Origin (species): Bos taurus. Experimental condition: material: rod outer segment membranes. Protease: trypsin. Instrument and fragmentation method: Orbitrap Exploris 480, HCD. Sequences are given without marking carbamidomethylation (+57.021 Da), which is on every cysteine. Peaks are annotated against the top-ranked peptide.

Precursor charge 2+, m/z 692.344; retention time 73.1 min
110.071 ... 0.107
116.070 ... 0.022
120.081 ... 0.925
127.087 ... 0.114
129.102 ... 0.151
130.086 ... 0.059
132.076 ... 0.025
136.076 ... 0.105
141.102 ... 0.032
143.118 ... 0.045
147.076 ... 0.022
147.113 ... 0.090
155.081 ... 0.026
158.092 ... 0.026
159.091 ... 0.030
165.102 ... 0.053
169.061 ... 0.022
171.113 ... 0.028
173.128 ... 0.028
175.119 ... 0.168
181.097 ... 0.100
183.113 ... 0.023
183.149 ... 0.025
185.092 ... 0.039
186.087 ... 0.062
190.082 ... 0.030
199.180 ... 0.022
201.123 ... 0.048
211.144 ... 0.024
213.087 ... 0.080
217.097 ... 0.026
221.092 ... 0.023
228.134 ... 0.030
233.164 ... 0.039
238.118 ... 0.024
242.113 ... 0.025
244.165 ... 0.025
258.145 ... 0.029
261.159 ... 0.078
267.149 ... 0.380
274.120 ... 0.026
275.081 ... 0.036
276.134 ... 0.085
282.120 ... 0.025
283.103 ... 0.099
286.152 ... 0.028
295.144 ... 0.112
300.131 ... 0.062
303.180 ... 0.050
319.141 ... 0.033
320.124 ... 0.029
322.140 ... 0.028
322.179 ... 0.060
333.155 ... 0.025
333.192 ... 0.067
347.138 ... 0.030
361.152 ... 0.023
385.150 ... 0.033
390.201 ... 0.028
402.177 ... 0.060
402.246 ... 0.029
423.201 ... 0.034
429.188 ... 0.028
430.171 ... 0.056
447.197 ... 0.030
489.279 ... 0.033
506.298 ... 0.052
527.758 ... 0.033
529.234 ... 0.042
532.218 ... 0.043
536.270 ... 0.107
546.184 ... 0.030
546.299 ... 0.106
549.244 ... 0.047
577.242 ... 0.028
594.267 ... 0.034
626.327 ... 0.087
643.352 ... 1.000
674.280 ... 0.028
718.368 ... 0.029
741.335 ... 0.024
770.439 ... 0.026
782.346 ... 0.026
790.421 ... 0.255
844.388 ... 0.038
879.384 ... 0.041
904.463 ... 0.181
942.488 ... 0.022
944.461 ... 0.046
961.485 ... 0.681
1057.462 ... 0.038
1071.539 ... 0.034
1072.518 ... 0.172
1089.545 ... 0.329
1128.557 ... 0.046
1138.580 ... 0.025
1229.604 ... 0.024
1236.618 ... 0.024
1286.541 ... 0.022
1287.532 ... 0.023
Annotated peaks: y1 +R at 175.119, y2 +Q at 303.180, y3 +V at 402.246, y4 +S at 489.279, y5 +G at 546.299, y6 +P at 643.352, y6 2+ at 322.179, y7 +F at 790.421, y8 +N at 904.463, y9 +G at 961.485, y10 +Q at 1089.545, y11 +F at 1236.618, b2 +FF at 295.144, b3 +Q at 423.201, b5 +GN at 594.267, b6 +F at 741.335, y1-NH3 at 158.092, y2-NH3 at 286.152, y6-NH3 at 626.327, y9-NH3 at 944.461, y10-H2O at 1071.539, y10-NH3 at 1072.518, y10-H2O 2+ at 536.270, b5-NH3 at 577.242, a2 at 267.149, internal PG-CO at 127.087, internal PG at 155.081, internal QG at 186.087, internal VQ at 228.134, internal PGS at 242.113, internal FQ at 276.134, internal QGN at 300.131, internal GNF at 319.141, internal FQG at 333.155, internal FQGN at 447.197, imm F at 120.081
Candidate peptides:
* FFQGNFPGSVQR 99%
Modified residues: none
Cleavage: one end was not made by the enzyme
Order taken from the database: none